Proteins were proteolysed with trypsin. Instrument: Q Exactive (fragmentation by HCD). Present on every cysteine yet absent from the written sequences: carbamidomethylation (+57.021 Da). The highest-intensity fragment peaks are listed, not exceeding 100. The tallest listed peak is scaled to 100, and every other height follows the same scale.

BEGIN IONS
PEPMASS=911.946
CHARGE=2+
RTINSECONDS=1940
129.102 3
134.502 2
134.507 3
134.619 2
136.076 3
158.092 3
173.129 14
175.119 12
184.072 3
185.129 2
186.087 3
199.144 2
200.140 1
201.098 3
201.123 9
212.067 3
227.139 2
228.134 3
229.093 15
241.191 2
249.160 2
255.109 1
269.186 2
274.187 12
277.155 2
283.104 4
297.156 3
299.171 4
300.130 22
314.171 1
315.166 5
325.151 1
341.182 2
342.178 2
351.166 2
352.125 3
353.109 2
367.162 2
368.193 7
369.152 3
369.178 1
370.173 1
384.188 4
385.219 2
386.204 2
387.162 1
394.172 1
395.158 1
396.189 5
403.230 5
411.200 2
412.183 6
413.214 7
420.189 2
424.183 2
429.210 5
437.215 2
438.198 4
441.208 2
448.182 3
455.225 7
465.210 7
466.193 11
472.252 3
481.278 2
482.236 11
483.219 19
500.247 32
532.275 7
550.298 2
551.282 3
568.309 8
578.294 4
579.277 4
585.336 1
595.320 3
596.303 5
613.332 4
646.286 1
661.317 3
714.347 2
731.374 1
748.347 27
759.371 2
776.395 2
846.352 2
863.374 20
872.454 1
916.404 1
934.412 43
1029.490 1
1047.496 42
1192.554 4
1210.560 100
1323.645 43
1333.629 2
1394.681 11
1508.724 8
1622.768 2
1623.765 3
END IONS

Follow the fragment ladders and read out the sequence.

The precursor at m/z 911.946, charge 2+, has a neutral mass of 1821.877 Da.

y series, read from the C-terminus, beginning at water plus a proton (19.018):
y1 175.119: +156.101 = R
y2 274.187: +99.068 = V
y3 403.230: +129.043 = E
y4 532.275: +129.045 = E
y5 661.317: +129.042 = E
y6 748.347: +87.030 = S
y7 863.374: +115.027 = D
y8 934.412: +71.038 = A
y9 1047.496: +113.084 = L/I
y10 1210.560: +163.064 = Y
y11 1323.645: +113.085 = L/I
y12 1394.681: +71.036 = A
y13 1508.724: +114.043 = N
y14 1622.768: +114.044 = N
Mass difference, last y ion to MH+: 200.12 = a mass that would fit L/I + S, or T + V

b-ion ladder, read starting at the N-terminus, from a single proton (1.007):
b2 201.123: +200.116 = a mass that would fit L/I + S, or T + V
b3 315.166: +114.043 = N
b4 429.210: +114.044 = N
b5 500.247: +71.037 = A
b6 613.332: +113.085 = L/I
b7 776.395: +163.063 = Y

The steps fix {200.116}NNALYLADSEEEVR, where a mass stands for residues that they leave open. L stands for leucine or isoleucine, which have the same mass.

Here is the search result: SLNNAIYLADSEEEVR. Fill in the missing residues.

200.116 Da is SL, whose residues add up to 200.116.
Total: 1821.874 Da calculated, 1821.877 Da from the precursor.

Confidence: very high
Fragment assignments:
* 136.076 = Y immonium
* 158.092 = y1-NH3
* 173.129 = a2
* 175.119 = y1
* 185.129 = int(AI)
* 186.087 = int(NA)
* 200.140 = int(LN-CO)
* 201.098 = int(NN-CO)
* 201.123 = b2
* 228.134 = int(LN)
* 229.093 = int(NN)
* 249.160 = int(IY-CO)
* 274.187 = y2
* 277.155 = int(IY)
* 297.156 = b3-H2O
* 299.171 = int(NAI)
* 300.130 = int(NNA)
* 315.166 = b3
* 342.178 = int(LNN)
* 385.219 = y3-H2O
* 386.204 = y3-NH3
* 403.230 = y3
* 411.200 = b4-H2O
* 412.183 = b4-NH3
* 413.214 = int(LNNA)
* 429.210 = b4
* 472.252 = a5
* 482.236 = b5-H2O
* 483.219 = b5-NH3
* 500.247 = b5
* 532.275 = y4
* 585.336 = a6
* 595.320 = b6-H2O
* 596.303 = b6-NH3
* 613.332 = b6
* 661.317 = y5
* 748.347 = y6
* 759.371 = b7-NH3
* 776.395 = b7
* 846.352 = y7-NH3
* 863.374 = y7
* 872.454 = b8-NH3
* 916.404 = y8-H2O
* 934.412 = y8
* 1029.490 = y9-H2O
* 1047.496 = y9
* 1192.554 = y10-H2O
* 1210.560 = y10
* 1323.645 = y11
* 1394.681 = y12
* 1508.724 = y13
* 1622.768 = y14
* 1623.765 = y14 isotope